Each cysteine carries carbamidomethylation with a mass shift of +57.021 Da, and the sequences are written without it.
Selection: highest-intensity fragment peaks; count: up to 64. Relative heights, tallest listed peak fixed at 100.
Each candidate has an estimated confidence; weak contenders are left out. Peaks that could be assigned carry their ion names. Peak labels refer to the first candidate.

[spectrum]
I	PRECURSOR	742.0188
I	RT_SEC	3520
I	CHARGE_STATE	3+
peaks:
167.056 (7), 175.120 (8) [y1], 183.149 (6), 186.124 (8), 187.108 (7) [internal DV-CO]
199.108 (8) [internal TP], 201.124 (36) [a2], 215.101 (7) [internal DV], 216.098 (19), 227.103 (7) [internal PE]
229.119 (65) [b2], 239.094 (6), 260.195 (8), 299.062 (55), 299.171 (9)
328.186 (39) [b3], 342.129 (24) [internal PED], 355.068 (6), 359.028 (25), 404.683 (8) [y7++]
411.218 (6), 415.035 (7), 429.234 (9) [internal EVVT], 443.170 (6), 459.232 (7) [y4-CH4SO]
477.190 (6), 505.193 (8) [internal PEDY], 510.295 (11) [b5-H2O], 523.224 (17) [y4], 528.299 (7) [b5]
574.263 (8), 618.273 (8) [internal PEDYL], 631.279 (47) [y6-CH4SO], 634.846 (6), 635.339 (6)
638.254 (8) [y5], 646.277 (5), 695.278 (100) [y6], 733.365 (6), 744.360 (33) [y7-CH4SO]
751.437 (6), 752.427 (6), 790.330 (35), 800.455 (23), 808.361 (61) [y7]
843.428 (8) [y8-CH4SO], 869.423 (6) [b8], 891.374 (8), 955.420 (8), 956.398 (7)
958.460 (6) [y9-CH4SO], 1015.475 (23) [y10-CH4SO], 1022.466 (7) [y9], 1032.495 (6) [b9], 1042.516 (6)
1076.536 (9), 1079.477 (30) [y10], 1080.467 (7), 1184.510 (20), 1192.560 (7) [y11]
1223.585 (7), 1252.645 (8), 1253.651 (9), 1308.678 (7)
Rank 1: VEVVTPEDYLGDVIGDM(+15.99)NSR (confidence 0.99)
Elemental formula: C94H150N24O36S; Monoisotopic mass: 2223.0365 Da; Explained intensity: 63%; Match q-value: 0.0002

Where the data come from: Biofilms were scraped from the walls of a nuclear facility storage pool at four locations. Each sample was analysed once by metaproteomics to identify taxa and compare the functions of the two main genera. The sample: organism: biofilm bacterial community (Sphingomonas, Caulobacter, Acidovorax); material: biofilm scraped from pool wall; setting: storage pool for radioactive materials in a nuclear facility. The proteins were cleaved with trypsin. The mass spectrometer used for acquisition was Q Exactive HF.